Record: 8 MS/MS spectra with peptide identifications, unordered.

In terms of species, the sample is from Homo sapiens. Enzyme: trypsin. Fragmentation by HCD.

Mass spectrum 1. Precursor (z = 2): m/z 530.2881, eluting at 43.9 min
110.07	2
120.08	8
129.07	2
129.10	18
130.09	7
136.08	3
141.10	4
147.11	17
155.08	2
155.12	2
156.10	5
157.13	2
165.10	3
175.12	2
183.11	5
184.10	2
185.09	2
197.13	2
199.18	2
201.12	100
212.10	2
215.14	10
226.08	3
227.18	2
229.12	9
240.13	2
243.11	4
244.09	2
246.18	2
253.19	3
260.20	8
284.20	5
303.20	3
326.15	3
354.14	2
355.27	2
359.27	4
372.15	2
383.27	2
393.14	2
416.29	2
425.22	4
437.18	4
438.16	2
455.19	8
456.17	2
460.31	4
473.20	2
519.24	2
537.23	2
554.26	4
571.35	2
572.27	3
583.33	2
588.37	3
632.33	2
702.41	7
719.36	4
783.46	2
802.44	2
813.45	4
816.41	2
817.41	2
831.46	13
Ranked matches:
* DIENQTVLK (almost certain, 99%)
PTMs: none; Source protein: Titin (TTN, Q8WZ42)
Fragment matches: 147.11 [y1 +K]; 260.20 [y2 +L]; 359.27 [y3 +V]; 460.31 [y4 +T]; 588.37 [y5 +Q]; 702.41 [y6 +N]; 831.46 [y7 +E]; 229.12 [b2 +DI]; 129.10 [y1-H2O]; 130.09 [y1-NH3]; 571.35 [y5-NH3]; 813.45 [y7-H2O]; 201.12 [a2]; 226.08 [internal EN-H2O]; 243.11 [internal NQ]; 244.09 [internal EN]; 354.14 [internal ENQ-H2O]; 372.15 [internal ENQ]; 473.20 [internal ENQT]

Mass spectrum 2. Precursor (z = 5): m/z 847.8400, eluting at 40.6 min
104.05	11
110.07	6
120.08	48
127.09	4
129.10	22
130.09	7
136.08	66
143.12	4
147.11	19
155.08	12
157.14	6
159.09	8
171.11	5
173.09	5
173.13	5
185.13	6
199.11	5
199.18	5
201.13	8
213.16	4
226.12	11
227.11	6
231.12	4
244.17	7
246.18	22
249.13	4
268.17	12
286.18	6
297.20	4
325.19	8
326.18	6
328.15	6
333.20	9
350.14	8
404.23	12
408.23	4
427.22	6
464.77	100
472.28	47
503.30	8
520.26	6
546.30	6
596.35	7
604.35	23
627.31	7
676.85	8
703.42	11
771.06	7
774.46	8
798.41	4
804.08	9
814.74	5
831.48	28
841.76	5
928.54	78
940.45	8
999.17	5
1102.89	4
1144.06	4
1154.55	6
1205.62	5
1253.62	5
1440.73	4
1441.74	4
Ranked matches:
* ANPTVTLFPPSSEELQANKATLVC[+57.0215]LISDFYPGAVTVAWK (highly likely, 90%)
PTMs: carbamidomethylation on C24
Fragment matches: 147.11 [y1 +K]; 333.20 [y2 +W]; 404.23 [y3 +A]; 503.30 [y4 +V]; 604.35 [y5 +T]; 703.42 [y6 +V]; 774.46 [y7 +A]; 831.48 [y8 +G]; 928.54 [y9 +P]; 464.77 [y9++]; 546.30 [y10++ +Y]; 1440.73 [y13 +SDF]; 129.10 [y1-H2O]; 130.09 [y1-NH3]; 127.09 [internal PG-CO]; 143.12 [internal AV-CO]; 155.08 [internal PG]; 171.11 [internal AV]; 173.09 [internal AT]; 173.13 [internal TV-CO]; 199.11 [internal PT]; 201.13 [internal TV]; 213.16 [internal LV]; 226.12 [internal PGA]; 268.17 [internal ATL-H2O]; 286.18 [internal ATL]; 325.19 [internal PGAV]; 350.14 [internal SDF]; 120.08 [imm(F)]; 136.08 [imm(Y)]; 159.09 [imm(W)]; 1441.74 [y13 isotope]

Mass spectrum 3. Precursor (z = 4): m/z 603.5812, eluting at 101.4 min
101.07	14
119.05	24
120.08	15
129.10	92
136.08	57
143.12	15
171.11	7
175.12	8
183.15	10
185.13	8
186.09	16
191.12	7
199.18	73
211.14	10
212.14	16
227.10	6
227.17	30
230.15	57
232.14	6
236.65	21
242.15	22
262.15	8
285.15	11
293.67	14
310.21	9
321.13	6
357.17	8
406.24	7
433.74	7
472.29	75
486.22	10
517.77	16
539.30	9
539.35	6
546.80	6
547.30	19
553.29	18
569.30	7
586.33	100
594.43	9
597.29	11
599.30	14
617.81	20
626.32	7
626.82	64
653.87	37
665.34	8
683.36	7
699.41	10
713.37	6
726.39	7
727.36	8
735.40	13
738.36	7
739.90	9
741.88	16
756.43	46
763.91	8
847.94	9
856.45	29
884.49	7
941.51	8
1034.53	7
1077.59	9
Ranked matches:
* TKPIVKPQTSPEYGQGINPISR isolated at M+1 (highly likely, 90%)
PTMs: none; Source protein: Double-stranded RNA-binding protein Staufen homolog 1 (STAU1, O95793)
Fragment matches: 175.12 [y1 +R]; 262.15 [y2 +S]; 472.29 [y4 +PI]; 236.65 [y4++]; 586.33 [y5 +N]; 293.67 [y5++]; 699.41 [y6 +I]; 756.43 [y7 +G]; 884.49 [y8 +Q]; 941.51 [y9 +G]; 230.15 [b2 +TK]; 539.35 [b5 +PIV]; 653.87 [b12++]; 735.40 [b13++ +Y]; 763.91 [b14++ +G]; 856.45 [b16++ +QG]; 569.30 [y5-NH3]; 285.15 [y5-NH3++]; 433.74 [y8-H2O++]; 212.14 [b2-H2O]; 726.39 [b13-H2O++]; 847.94 [b16-NH3++]; 143.12 [internal GI-CO]; 171.11 [internal GI]; 183.15 [internal PI-CO]; 186.09 [internal GQ]; 211.14 [internal PI]; 227.10 [internal PE]; 310.21 [internal PIV]; 101.07 [imm(Q)]; 136.08 [imm(Y)]

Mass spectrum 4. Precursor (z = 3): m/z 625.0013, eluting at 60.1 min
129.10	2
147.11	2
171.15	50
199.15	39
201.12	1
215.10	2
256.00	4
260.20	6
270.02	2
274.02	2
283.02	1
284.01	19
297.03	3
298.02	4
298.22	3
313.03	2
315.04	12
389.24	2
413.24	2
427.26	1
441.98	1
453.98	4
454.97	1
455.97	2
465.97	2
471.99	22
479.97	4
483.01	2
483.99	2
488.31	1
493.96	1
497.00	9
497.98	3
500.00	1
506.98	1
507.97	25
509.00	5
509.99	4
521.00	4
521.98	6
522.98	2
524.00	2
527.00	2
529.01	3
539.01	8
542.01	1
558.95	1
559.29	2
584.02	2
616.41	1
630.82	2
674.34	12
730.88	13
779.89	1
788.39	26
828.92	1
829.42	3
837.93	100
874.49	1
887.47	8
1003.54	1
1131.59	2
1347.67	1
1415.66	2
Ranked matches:
* VVVDLSEQEEEKVELK (almost certain, 99%)
PTMs: none; Source protein: tRNA (guanine(26)-N(2))-dimethyltransferase (TRMT1, Q9NXH9)
Fragment matches: 147.11 [y1 +K]; 260.20 [y2 +L]; 389.24 [y3 +E]; 488.31 [y4 +V]; 616.41 [y5 +K]; 874.49 [y7 +EE]; 1003.54 [y8 +E]; 1131.59 [y9 +Q]; 630.82 [y10++ +E]; 1347.67 [y11 +S]; 674.34 [y11++]; 730.88 [y12++ +L]; 788.39 [y13++ +D]; 837.93 [y14++ +V]; 558.95 [y14+++]; 887.47 [y15++ +V]; 199.15 [b2 +VV]; 298.22 [b3 +V]; 413.24 [b4 +D]; 129.10 [y1-H2O]; 779.89 [y13-NH3++]; 828.92 [y14-H2O++]; 829.42 [y14-NH3++]; 171.15 [a2]; 201.12 [internal LS]; 215.10 [internal VD]; 427.26 [internal VVDL]; 559.29 [y14+++ isotope]

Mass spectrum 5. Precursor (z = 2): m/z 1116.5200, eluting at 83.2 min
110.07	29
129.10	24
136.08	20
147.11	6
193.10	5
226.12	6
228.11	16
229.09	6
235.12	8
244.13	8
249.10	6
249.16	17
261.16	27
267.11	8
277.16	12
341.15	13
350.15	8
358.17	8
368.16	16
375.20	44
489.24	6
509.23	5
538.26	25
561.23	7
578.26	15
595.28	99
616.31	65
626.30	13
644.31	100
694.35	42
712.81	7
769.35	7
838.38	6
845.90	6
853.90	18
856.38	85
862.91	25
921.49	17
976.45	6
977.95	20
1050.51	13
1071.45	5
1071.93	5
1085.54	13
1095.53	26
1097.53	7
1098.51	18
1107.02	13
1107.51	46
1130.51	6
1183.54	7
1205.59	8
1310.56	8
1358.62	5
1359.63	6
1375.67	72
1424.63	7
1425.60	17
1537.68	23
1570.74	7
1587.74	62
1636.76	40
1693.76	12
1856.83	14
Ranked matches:
* YLTEHPDPNNENIVGYNNK isolated at M+1 (highly likely, 90%)
PTMs: none; Source protein: Pre-mRNA-processing-splicing factor 8 (PRPF8, Q6P2Q9)
Fragment matches: 147.11 [y1 +K]; 261.16 [y2 +N]; 375.20 [y3 +N]; 538.26 [y4 +Y]; 595.28 [y5 +G]; 694.35 [y6 +V]; 921.49 [y8 +NI]; 1050.51 [y9 +E]; 1375.67 [y12 +PNN]; 1587.74 [y14 +PD]; 862.91 [y15++ +H]; 977.95 [y17++ +TE]; 277.16 [b2 +YL]; 644.31 [b5 +TEH]; 856.38 [b7 +PD]; 1310.56 [b11]; 1424.63 [b12 +N]; 712.81 [b12++]; 1537.68 [b13 +I]; 769.35 [b13++]; 1636.76 [b14 +V]; 1856.83 [b16 +GY]; 129.10 [y1-H2O]; 244.13 [y2-NH3]; 358.17 [y3-NH3]; 578.26 [y5-NH3]; 1358.62 [y12-NH3]; 1570.74 [y14-NH3]; 853.90 [y15-H2O++]; 489.24 [b4-H2O]; 626.30 [b5-H2O]; 838.38 [b7-H2O]; 249.16 [a2]; 616.31 [a5]; 1107.02 [precursor-H2O++]; 1107.51 [precursor-NH3++]; 229.09 [internal NN]; 235.12 [internal HP]; 249.10 [internal EH-H2O]; 267.11 [internal EH]; 350.15 [internal HPD]; 368.16 [internal TEH]; 110.07 [imm(H)]; 136.08 [imm(Y)]; 1359.63 [y12-NH3 isotope]

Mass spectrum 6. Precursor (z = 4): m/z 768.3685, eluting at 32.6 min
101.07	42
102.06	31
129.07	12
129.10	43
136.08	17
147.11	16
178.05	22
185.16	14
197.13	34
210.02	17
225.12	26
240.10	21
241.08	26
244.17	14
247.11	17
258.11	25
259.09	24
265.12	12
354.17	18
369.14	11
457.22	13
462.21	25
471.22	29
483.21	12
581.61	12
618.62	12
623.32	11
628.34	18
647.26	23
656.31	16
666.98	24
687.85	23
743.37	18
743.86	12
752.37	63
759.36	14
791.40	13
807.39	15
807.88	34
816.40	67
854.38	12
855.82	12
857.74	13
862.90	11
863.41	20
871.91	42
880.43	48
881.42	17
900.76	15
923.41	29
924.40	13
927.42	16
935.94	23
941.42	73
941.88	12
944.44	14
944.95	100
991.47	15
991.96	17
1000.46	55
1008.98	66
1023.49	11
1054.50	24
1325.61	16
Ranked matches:
* [-17.0265]-QLEEEKNSLQEQQEEEEEARKNLEK (almost certain, 99%)
PTMs: cyclisation to pyroglutamate on the N-terminus; Source protein: Myosin-10 (MYH10, P35580)
Fragment matches: 147.11 [y1 +K]; 623.32 [y10++]; 687.85 [y11++ +E]; 752.37 [y12++ +E]; 816.40 [y13++ +Q]; 880.43 [y14++ +Q]; 944.95 [y15++ +E]; 1008.98 [y16++ +Q]; 863.41 [y21+++]; 225.12 [b2 +[-17.0265]-QL]; 354.17 [b3 +E]; 483.21 [b4 +E]; 854.38 [b7 +EKN]; 941.42 [b8 +S]; 471.22 [b8++]; 1054.50 [b9 +L]; 656.31 [b11++ +QE]; 129.10 [y1-H2O]; 743.37 [y12-H2O++]; 743.86 [y12-NH3++]; 807.39 [y13-H2O++]; 807.88 [y13-NH3++]; 871.91 [y14-NH3++]; 935.94 [y15-H2O++]; 1000.46 [y16-NH3++]; 923.41 [b8-H2O]; 924.40 [b8-NH3]; 462.21 [b8-H2O++]; 197.13 [a2]; 240.10 [internal QE-H2O]; 241.08 [internal EE-H2O]; 258.11 [internal QE]; 259.09 [internal EE]; 101.07 [imm(Q)]; 102.06 [imm(E)]

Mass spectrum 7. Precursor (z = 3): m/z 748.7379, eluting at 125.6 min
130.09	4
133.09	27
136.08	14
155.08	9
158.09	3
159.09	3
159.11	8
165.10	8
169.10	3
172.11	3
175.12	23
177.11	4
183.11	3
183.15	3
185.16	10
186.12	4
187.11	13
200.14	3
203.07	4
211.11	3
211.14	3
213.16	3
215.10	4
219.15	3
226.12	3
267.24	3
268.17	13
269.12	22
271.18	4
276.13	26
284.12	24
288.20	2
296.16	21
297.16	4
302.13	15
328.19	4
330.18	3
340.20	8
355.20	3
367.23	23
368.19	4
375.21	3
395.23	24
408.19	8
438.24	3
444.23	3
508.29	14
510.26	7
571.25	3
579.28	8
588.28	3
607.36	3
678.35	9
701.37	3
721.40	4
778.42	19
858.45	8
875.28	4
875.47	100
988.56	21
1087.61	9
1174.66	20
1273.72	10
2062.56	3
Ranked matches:
* [-17.0265]-QALVDSVFQVSVLPGNVGYLR (almost certain, 99%)
PTMs: cyclisation to pyroglutamate on the N-terminus; Source protein: Retinol-binding protein 3 (RBP3, P10745)
Fragment matches: 175.12 [y1 +R]; 288.20 [y2 +L]; 508.29 [y4 +GY]; 607.36 [y5 +V]; 721.40 [y6 +N]; 778.42 [y7 +G]; 875.47 [y8 +P]; 438.24 [y8++]; 988.56 [y9 +L]; 1174.66 [y11 +SV]; 1273.72 [y12 +V]; 296.16 [b3 +[-17.0265]-QAL]; 395.23 [b4 +V]; 510.26 [b5 +D]; 158.09 [y1-NH3]; 271.18 [y2-NH3]; 858.45 [y8-NH3]; 579.28 [b6-H2O]; 678.35 [b7-H2O]; 155.08 [a2]; 268.17 [a3]; 367.23 [a4]; 159.11 [internal SV-CO]; 169.10 [internal SV-H2O]; 183.15 [internal LP-CO]; 185.16 [internal LV-CO]; 187.11 [internal SV]; 203.07 [internal DS]; 211.14 [internal LP]; 213.16 [internal LV]; 215.10 [internal VD]; 269.12 [internal PGN]; 276.13 [internal FQ]; 284.12 [internal VDS-H2O]; 302.13 [internal VDS]; 328.19 [internal LVD]; 368.19 [internal PGNV]; 136.08 [imm(Y)]

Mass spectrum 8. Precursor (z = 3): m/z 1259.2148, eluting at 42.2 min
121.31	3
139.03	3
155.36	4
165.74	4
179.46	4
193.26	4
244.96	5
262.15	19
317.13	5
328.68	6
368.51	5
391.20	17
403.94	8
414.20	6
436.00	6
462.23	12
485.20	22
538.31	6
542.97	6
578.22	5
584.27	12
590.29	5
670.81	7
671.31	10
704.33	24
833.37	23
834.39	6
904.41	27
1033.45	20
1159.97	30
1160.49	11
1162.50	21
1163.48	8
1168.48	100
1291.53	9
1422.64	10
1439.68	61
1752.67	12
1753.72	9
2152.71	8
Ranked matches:
* AKQEPEVNGGSGDAVPSGNEVSENMEEEAENQAESR isolated at M+1 (highly likely, 90%)
PTMs: none; Source protein: Nuclear autoantigenic sperm protein (NASP, P49321)
Fragment matches: 262.15 [y2 +SR]; 391.20 [y3 +E]; 462.23 [y4 +A]; 590.29 [y5 +Q]; 704.33 [y6 +N]; 833.37 [y7 +E]; 904.41 [y8 +A]; 1033.45 [y9 +E]; 1162.50 [y10 +E]; 1291.53 [y11 +E]; 1168.48 [y21++]; 670.81 [b14++]; 1439.68 [b15 +V]; 1159.97 [y21-NH3++]; 1422.64 [b15-NH3]; 485.20 [internal PSGNE]; 584.27 [internal PSGNEV]; 671.31 [b14++ isotope]